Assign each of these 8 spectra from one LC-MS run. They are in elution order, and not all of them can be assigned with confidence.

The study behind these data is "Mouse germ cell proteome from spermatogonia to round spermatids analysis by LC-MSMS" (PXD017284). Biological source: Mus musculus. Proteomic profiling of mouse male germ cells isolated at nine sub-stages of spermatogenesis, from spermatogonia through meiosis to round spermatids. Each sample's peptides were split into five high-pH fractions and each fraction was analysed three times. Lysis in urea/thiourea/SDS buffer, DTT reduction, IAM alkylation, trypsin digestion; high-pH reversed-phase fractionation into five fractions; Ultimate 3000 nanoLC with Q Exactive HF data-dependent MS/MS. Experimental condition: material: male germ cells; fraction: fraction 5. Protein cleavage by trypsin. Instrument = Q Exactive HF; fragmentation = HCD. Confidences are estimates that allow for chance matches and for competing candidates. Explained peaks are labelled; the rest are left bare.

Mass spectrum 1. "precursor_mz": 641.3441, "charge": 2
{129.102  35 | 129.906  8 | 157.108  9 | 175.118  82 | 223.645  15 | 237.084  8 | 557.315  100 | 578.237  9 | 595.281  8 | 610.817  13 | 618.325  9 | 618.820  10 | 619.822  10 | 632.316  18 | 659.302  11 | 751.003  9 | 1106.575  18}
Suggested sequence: unidentified

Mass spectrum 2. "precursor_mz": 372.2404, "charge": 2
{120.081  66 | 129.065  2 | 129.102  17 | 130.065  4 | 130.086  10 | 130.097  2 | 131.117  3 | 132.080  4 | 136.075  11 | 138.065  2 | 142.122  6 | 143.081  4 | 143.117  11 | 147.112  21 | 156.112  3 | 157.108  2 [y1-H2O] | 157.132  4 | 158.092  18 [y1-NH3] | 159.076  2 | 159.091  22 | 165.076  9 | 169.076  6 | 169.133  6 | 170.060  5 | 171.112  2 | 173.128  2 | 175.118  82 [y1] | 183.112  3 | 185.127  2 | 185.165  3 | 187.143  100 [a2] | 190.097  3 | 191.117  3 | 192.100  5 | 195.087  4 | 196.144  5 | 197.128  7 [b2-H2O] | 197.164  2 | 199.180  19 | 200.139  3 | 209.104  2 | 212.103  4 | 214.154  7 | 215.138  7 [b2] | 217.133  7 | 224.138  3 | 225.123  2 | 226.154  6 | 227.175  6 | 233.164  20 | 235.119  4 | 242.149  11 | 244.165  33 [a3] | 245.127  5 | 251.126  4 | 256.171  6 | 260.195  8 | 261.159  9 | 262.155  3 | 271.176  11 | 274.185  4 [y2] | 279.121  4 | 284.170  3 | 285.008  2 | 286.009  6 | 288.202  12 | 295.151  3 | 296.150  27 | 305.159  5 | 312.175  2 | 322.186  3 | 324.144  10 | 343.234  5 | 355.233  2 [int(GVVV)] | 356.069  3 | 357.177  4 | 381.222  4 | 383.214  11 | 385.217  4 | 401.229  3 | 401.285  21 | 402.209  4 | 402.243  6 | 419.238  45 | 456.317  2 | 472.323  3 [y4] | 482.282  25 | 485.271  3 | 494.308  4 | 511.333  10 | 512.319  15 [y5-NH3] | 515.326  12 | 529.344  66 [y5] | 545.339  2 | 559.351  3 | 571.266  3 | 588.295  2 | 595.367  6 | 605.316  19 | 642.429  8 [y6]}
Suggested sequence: TLGVVVR (tentative, 45%) or TLLAGIR (speculative, 25%)
Different peptides fit this precursor.

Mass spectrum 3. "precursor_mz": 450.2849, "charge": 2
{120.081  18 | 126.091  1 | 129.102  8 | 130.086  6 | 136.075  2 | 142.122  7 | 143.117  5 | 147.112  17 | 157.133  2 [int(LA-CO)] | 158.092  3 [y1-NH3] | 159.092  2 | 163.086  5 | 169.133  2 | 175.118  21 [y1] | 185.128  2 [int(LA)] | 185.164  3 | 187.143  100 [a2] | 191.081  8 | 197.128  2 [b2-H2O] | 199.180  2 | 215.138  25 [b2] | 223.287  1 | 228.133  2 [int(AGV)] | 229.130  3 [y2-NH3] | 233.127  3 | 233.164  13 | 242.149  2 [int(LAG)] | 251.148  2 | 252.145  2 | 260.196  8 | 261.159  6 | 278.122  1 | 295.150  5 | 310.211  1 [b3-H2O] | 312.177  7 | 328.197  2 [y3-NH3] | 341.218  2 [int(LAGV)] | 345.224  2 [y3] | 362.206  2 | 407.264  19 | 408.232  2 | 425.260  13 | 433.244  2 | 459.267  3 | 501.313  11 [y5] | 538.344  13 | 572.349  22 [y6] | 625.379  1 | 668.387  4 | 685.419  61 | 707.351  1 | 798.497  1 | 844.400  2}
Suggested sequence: TLLAGVVAR (good, 85%)
Formula: C40H74N12O11
Mass error: -5.3 ppm
Backbone bonds with an ion: 5 of 8

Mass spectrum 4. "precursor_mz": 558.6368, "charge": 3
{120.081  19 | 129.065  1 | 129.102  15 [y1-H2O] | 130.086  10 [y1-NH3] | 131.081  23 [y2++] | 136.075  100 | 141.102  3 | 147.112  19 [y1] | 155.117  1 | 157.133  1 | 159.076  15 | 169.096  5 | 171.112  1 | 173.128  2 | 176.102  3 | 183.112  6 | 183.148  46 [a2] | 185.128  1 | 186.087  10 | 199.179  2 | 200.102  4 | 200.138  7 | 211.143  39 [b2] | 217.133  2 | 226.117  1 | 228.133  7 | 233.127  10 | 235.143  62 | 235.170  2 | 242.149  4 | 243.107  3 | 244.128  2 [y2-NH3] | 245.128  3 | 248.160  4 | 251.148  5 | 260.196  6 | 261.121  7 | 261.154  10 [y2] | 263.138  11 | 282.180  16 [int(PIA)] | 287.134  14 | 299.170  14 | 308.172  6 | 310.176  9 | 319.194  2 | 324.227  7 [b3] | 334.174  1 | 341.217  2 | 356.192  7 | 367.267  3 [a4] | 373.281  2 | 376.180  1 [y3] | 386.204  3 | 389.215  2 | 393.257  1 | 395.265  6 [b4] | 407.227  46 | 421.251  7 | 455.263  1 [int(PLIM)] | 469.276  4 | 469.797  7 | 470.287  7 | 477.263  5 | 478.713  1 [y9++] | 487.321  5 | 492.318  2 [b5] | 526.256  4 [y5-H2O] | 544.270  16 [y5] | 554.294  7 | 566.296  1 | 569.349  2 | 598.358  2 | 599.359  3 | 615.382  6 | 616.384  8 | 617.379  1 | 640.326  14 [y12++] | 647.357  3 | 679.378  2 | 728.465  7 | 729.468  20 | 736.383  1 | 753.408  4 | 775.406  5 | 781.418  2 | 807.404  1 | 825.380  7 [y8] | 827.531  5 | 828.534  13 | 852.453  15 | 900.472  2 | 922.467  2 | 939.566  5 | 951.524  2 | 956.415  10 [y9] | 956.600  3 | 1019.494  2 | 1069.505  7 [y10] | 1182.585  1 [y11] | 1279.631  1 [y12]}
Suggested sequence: LPIAPLIMGSHPADNK (firm, 99%)
Formula: C75H124N20O21S
Mass error: -5.1 ppm
Backbone bonds with an ion: 11 of 15

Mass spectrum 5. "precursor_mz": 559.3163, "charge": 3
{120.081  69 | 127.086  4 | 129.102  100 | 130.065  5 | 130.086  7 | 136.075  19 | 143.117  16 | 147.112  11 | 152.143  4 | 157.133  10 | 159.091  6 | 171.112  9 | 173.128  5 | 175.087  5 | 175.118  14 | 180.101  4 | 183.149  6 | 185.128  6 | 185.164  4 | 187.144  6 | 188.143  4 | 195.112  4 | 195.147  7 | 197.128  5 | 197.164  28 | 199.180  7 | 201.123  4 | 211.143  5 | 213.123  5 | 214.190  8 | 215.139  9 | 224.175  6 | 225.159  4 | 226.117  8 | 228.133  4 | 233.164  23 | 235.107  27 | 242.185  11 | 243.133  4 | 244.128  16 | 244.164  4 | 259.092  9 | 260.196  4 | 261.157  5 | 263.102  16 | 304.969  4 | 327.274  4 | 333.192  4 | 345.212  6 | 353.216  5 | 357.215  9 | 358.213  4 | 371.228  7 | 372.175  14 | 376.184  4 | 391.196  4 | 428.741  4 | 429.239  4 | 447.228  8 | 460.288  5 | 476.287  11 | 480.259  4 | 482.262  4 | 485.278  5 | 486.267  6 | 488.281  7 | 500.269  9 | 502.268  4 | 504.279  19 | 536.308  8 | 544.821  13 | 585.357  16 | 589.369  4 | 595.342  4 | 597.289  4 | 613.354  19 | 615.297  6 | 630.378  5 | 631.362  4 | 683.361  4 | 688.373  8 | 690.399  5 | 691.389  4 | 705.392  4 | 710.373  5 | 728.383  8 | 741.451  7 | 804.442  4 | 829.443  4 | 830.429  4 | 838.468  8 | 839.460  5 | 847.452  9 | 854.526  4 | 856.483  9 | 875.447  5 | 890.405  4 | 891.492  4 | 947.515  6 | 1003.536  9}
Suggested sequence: no peptide assigned

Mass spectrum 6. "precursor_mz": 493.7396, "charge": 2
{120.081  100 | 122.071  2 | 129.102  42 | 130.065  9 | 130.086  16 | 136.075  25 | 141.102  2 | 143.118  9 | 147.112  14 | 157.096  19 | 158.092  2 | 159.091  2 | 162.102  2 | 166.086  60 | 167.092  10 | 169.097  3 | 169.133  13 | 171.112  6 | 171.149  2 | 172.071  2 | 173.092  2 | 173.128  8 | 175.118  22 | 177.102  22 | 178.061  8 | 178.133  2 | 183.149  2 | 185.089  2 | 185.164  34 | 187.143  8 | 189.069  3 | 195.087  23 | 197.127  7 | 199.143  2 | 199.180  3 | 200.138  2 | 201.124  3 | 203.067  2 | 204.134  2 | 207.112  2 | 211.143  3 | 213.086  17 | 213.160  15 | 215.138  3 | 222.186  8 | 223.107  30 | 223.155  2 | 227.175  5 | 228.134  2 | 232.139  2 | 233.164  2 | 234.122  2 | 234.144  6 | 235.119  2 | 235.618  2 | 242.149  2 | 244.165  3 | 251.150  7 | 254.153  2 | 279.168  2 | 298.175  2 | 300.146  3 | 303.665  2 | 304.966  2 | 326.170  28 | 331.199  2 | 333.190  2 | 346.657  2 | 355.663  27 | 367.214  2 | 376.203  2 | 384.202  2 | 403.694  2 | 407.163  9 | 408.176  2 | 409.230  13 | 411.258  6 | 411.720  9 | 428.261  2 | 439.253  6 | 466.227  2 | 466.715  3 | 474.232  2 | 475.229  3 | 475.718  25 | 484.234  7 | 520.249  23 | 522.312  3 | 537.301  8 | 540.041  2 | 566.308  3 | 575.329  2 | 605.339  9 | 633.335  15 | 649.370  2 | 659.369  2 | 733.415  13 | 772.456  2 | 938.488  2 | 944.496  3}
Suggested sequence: no confident match

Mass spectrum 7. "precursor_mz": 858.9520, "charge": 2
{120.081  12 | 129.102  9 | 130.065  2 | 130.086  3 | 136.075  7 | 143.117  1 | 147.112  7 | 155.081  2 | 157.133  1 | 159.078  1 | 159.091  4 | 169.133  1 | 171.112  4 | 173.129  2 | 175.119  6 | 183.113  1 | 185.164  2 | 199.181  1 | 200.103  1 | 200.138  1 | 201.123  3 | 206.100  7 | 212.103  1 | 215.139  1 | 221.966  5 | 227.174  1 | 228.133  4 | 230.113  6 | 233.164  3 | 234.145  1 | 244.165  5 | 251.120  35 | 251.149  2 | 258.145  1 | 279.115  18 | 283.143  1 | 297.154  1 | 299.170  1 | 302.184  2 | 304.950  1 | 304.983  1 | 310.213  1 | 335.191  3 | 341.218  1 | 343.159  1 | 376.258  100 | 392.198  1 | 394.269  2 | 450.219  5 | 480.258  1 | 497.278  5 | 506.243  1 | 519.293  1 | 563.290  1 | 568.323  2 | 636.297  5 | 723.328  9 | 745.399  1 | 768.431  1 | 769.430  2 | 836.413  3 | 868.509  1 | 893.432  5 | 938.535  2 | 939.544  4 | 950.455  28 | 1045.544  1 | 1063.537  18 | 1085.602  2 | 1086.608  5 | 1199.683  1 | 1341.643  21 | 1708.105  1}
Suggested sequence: unknown

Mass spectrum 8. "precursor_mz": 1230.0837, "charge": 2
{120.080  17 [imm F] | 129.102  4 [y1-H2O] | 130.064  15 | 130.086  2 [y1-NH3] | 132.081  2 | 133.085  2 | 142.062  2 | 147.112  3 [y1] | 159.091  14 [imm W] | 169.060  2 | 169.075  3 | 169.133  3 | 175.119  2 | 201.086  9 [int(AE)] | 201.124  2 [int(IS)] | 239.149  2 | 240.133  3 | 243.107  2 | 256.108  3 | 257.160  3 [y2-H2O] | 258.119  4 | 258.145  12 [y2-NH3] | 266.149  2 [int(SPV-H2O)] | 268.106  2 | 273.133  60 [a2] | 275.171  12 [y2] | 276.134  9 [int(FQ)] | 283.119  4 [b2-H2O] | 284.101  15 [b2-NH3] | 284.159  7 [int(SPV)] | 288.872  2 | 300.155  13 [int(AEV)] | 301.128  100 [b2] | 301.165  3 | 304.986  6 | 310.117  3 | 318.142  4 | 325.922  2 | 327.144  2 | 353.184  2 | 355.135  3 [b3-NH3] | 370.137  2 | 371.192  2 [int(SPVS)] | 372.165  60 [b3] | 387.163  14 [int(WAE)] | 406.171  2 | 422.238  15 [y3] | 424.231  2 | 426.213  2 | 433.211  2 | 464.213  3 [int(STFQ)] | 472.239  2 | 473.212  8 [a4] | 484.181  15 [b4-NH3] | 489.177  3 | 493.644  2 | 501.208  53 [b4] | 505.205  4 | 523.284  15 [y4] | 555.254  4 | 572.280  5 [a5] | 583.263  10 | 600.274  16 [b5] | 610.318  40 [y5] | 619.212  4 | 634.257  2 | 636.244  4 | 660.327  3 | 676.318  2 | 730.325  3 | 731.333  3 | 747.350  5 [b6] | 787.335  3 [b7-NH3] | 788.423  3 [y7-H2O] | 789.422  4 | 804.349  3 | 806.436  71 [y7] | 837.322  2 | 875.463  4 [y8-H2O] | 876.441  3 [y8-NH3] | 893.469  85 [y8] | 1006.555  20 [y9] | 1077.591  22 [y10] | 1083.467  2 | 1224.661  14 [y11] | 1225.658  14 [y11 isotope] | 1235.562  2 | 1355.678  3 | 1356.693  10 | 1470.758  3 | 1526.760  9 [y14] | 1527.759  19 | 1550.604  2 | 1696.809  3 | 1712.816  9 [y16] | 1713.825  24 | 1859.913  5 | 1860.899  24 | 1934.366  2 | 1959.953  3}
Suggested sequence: NWAEVFGEGNMFAISPVSTFQK (firm, 99%)
Formula: C113H163N27O33S
Mass error: -4.0 ppm
Backbone bonds with an ion: 16 of 21